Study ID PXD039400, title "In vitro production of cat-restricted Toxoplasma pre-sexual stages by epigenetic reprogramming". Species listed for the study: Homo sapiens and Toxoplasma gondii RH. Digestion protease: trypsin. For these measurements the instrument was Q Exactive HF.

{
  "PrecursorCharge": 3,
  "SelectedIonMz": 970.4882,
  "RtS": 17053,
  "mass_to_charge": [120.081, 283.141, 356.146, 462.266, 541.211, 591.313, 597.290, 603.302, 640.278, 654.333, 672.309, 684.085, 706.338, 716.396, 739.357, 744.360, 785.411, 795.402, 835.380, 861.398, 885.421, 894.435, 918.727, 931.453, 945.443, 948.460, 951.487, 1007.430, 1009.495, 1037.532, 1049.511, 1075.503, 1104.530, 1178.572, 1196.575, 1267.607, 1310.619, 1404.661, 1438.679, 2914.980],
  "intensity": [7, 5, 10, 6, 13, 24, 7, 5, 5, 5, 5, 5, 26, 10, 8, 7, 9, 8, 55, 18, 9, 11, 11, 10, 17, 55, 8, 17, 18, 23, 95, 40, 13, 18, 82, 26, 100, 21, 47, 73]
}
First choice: VLFAEGVSLSPEELQNFTLEDESLSR - fairly confident
Mods: none
Chemical formula: C128H201N31O46
Calculated mass: 2908.4342 Da
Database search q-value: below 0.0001
Organism: Toxoplasma gondii
Residues whose order the peaks leave open: V1-V7, S8-L14, S23-R26
Interpreted peaks: 120.081 Imm-F | 356.146 PEE internal | 462.266 y4 | 591.313 y5 | 597.290 PEELQ internal | 706.338 y6 | 716.396 b7 | 785.411 b8-H2O | 835.380 y7 | 945.443 y16-NH3++ | 948.460 y8 | 1049.511 y9 | 1178.572 y10-H2O | 1196.575 y10 | 1310.619 y11 | 1438.679 y12